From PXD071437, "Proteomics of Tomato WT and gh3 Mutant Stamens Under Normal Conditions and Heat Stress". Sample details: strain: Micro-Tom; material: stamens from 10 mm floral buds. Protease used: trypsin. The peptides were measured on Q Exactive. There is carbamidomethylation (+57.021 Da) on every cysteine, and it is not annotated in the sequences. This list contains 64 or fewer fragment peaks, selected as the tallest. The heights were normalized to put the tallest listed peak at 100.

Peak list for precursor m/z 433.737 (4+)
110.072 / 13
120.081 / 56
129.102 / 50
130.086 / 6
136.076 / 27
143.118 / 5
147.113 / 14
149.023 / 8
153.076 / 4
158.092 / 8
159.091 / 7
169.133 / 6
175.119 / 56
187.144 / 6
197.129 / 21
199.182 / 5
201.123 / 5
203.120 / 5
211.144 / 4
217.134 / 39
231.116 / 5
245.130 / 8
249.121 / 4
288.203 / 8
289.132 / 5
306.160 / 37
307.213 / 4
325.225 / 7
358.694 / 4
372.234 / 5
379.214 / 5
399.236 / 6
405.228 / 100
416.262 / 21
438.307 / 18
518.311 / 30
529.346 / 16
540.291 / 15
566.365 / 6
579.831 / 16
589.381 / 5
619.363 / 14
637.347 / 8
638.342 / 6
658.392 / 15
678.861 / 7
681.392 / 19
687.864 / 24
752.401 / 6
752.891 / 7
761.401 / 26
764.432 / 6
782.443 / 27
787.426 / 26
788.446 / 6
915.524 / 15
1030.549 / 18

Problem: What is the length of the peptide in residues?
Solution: Its length is 14 residues.

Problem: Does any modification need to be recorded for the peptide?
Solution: The answer is no.

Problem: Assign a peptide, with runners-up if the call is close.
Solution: IPFTDKDKEELQLR (very strong)

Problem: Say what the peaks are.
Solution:
y1: 175.119
y2: 288.203
y3: 416.262
y4: 529.346
y5: 658.392
y6: 787.426
y7: 915.524
y8: 1030.549
y9^2+: 579.831
y10^2+: 637.347
y11^2+: 687.864
y12^2+: 761.401
y13^3+: 540.291
b2: 211.144
y1-17: 158.092
y3-17: 399.236
y11-18^2+: 678.861
y12-18^2+: 752.401
y12-17^2+: 752.891
F immonium: 120.081
Another precursor seems to contribute: KPVIAGDTLVMR (3+, m/z 433.92): y2 306.160, b3 325.225, y3 405.228, b4 438.307, y4 518.311, b6 566.365, y5 619.363, b7 681.392, b8 782.443